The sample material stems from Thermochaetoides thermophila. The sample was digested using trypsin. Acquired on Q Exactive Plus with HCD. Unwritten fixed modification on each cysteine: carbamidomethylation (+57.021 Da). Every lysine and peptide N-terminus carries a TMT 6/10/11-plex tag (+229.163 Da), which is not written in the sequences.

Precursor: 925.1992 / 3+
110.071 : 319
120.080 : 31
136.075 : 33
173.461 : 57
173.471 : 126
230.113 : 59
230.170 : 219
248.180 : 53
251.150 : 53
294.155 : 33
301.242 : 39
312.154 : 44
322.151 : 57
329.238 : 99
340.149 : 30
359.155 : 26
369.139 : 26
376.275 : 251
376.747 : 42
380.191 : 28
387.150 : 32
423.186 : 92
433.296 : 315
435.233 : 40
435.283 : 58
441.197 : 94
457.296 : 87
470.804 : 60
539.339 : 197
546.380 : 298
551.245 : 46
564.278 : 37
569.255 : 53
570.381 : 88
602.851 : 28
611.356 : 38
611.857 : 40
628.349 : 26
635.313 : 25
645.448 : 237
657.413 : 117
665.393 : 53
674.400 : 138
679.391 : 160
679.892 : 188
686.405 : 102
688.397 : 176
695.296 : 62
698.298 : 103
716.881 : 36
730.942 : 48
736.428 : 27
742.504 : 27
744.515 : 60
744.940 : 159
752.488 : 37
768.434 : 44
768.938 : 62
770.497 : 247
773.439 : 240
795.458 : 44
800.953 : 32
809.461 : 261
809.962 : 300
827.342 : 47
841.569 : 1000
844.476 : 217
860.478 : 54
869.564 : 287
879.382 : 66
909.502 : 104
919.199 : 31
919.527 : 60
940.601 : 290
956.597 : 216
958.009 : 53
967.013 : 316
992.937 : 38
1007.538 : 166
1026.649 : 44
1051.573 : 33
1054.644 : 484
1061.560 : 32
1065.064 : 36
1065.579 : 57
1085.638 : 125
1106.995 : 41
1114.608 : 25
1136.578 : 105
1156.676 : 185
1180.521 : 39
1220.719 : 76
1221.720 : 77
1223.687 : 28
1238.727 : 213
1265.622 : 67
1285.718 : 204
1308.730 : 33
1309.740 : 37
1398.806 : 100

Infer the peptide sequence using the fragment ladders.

Given a precursor m/z of 925.1992 and a charge of 3+, the neutral mass equals 2772.576 Da.

The y series goes from the C-terminus, and its starting value is water plus a proton (19.018):
y1 376.275: +357.257 = K(+229.16)
y2 433.296: +57.021 = G
y3 546.380: +113.084 = L/I
y4 645.448: +99.068 = V
y5 744.515: +99.067 = V
y6 841.569: +97.054 = P
y7 956.597: +115.028 = D
y8 1085.638: +129.041 = E
y9 1156.676: +71.038 = A
y10 1285.718: +129.042 = E
y11 1398.806: +113.088 = L/I
Gap between the last y ion and the whole peptide (MH+): 1374.78 = an open gap

b ladder, read from the N-terminal end, beginning with a proton (1.007):
b1 329.238: +328.231 = V with the terminal +229.16
b2 457.296: +128.058 = Q
b3 570.381: +113.085 = L/I
b4 657.413: +87.032 = S
b5 770.497: +113.084 = L/I
b6 869.564: +99.067 = V
b7 940.601: +71.037 = A
b8 1054.644: +114.043 = N
b10 1238.727: +184.083 = a gap that fits P + S (order open)

From b 1238.727, y 1398.806 and the neutral mass: 137.06 = H

Sequence with mass gaps: VQLSLVAN<184.083>HLEAEDPVVLGK. Mass does not tell L from I, so L stands for either.

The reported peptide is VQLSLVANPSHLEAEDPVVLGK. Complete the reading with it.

PS accounts for the 184.083 gap (calc. 184.085).
The whole peptide comes to 2772.579 Da, against 2772.576 measured.

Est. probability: 0.99
Peak identities:
841.569: y6
1054.644: b8
110.071: imm. H
967.013: b16++
433.296: y2
809.962: b13++ isotope
546.380: y3
940.601: b7
869.564: b6
809.461: b13++
376.275: y1
770.497: b5
645.448: y4
230.170: whole tag
956.597: y7
1238.727: b10
1285.718: y10
679.892: b11-H2O++ isotope
1156.676: y9
688.397: b11++
679.391: b11-H2O++
744.940: b12++
1085.638: y8
657.413: b4
909.502: b15++
1398.806: y11
329.238: b1
441.197: EDPV internal
570.381: b3
457.296: b2
1221.720: b10-H2O isotope
1220.719: b10-H2O
768.938: y12++ isotope
919.527: precursor-NH3+++
744.515: y5
322.151: PSH internal
860.478: y14++
958.009: b16-H2O++
251.150: HL internal
768.434: y12++
312.154: DPV internal
1026.649: a8
435.233: PSHL internal
301.242: a1
752.488: b5-H2O
564.278: PSHLE internal
800.953: b13-NH3++
919.199: precursor-H2O+++
380.191: HLE internal
736.428: b12-NH3++
742.504: a5
635.313: PSHLEA internal
1114.608: b19++